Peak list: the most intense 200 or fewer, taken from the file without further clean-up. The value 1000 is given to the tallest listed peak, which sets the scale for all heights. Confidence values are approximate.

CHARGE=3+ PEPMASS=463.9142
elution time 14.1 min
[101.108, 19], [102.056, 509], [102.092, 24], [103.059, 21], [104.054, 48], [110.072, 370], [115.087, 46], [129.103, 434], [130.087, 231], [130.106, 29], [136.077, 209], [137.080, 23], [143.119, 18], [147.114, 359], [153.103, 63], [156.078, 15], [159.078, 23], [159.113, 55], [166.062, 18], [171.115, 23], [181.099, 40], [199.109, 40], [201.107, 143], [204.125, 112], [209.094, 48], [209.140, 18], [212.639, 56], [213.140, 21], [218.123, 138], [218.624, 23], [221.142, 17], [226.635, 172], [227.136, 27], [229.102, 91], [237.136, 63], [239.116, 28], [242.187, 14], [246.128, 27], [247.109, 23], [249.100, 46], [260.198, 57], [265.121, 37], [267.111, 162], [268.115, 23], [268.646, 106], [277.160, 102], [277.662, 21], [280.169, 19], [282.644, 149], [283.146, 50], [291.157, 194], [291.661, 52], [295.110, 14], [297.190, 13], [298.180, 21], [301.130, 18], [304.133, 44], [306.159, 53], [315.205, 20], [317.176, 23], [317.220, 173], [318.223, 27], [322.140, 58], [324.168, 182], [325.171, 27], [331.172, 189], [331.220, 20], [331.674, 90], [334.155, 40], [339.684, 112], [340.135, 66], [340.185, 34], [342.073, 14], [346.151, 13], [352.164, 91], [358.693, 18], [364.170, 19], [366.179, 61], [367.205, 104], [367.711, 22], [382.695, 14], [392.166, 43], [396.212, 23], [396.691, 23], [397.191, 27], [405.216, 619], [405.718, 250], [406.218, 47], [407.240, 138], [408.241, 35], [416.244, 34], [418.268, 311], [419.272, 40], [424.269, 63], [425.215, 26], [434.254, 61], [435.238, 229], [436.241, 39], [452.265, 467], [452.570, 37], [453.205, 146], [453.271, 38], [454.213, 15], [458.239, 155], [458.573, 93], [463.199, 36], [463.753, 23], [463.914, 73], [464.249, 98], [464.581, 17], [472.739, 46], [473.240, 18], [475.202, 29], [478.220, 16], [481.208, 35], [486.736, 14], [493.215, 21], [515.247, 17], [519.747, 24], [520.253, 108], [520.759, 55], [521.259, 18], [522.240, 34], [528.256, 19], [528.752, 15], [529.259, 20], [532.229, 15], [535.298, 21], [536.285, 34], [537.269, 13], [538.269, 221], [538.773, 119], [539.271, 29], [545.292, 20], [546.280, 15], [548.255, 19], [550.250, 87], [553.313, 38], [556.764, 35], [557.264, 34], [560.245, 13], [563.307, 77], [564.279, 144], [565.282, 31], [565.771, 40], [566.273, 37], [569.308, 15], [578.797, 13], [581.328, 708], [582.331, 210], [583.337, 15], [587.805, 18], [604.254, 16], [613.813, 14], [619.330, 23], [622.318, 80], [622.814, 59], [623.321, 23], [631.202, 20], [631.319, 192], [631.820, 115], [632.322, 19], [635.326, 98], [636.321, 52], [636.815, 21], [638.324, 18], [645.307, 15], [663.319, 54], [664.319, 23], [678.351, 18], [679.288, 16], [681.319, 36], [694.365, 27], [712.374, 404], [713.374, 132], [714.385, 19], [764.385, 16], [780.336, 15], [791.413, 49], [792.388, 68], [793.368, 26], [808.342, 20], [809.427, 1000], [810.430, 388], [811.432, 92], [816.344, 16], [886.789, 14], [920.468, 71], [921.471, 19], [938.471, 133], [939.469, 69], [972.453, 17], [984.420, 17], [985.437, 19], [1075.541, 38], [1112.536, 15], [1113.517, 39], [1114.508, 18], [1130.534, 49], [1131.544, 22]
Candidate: KSVHEPMYTGLK, probability 99%
Share of listed intensity explained: 80%
Measured neutral mass: 1388.721 Da
Assigned peaks: 101.108 a1, 102.056 imm E, 103.059 imm E M+1, 104.054 imm M, 110.072 imm H, 129.103 y1-H2O, 130.087 y1-NH3, 130.106 y1-H2O M+1, 136.077 imm Y, 137.080 imm Y M+1, 143.119 int(GL-CO), 147.114 y1, 159.078 int(TG), 159.113 y3 2+, 171.115 int(GL), 199.109 b2-NH3, 201.107 int(PM-CO), 209.140 int(VH-CO), 218.123 b4-NH3 2+, 218.624 b4-NH3 2+ M+1, 226.635 b4 2+, 227.136 b4 2+ M+1, 229.102 int(PM), 237.136 int(VH), 239.116 int(HE-CO), 242.187 y2-H2O, 247.109 int(YT-H2O), 249.100 int(HE-H2O), 260.198 y2, 265.121 int(YT), 267.111 int(HE), 268.115 int(HE) M+1, 282.644 b5-NH3 2+, 283.146 b5-NH3 2+ M+1, 291.157 b5 2+, 291.661 b5 2+ M+1, 298.180 b3-NH3, 304.133 int(YTG-H2O), 306.159 int(SVH-H2O), 315.205 b3, 317.220 y3, 318.223 y3 M+1, 322.140 int(YTG), 324.168 int(SVH), 325.171 int(SVH) M+1, 331.172 b6-NH3 2+, 331.674 b6-NH3 2+ M+1, 339.684 b6 2+, 340.185 b6 2+ M+1, 366.179 int(VHE), 392.166 int(PMY), 396.212 y7-H2O 2+, 396.691 b7-NH3 2+, 405.216 y7 2+, 405.718 y7 2+ M+1, 406.218 y7 2+ M+2, 418.268 y4, 419.272 y4 M+1, 424.269 a4, 434.254 b4-H2O, 435.238 b4-NH3, 436.241 b4-NH3 M+1, 452.265 b4, 453.271 b4 M+1, 458.239 prec-NH3 3+, 458.573 prec-NH3 3+ M+1, 463.914 prec 3+, 464.249 prec 3+ M+1, 464.581 prec 3+ M+2, 478.220 b8-NH3 2+, 486.736 b8 2+, 493.215 int(PMYT), 528.256 b9-H2O 2+, 529.259 y9-H2O 2+, 538.269 y9 2+, 538.773 y9 2+ M+1, 539.271 y9 2+ M+2, 556.764 b10-H2O 2+, 557.264 b10-H2O 2+ M+1, 564.279 b5-NH3, 565.282 b5-NH3 M+1, 565.771 b10 2+, 566.273 b10 2+ M+1, 578.797 y10-H2O 2+, 581.328 y5, 582.331 y5 M+1, 583.337 y5 M+2, 587.805 y10 2+, 622.318 b11 2+, 622.814 b11 2+ M+1, 623.321 b11 2+ M+2, 631.319 y11 2+, 631.820 y11 2+ M+1, 632.322 y11 2+ M+2, 663.319 int(PMYTGL), 664.319 int(PMYTGL) M+1, 694.365 y6-H2O, 712.374 y6, 713.374 y6 M+1, 791.413 y7-H2O, 809.427 y7, 810.430 y7 M+1, 811.432 y7 M+2, 920.468 y8-H2O, 921.471 y8-H2O M+1, 938.471 y8, 939.469 y8 M+1, 1113.517 b10-NH3, 1130.534 b10, 1131.544 b10 M+1

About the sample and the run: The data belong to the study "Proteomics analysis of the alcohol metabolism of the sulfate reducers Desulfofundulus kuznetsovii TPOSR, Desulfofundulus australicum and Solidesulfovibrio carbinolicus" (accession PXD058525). Experimental condition: material: cells; genotype: wild type; treatment: electron donor: methanol; dose: 20 mM; medium: sulfate basal medium with cobalt and vitamin B12; time: mid-exponential phase. Digest: trypsin. Instrument and fragmentation method: Orbitrap Exploris 480, HCD.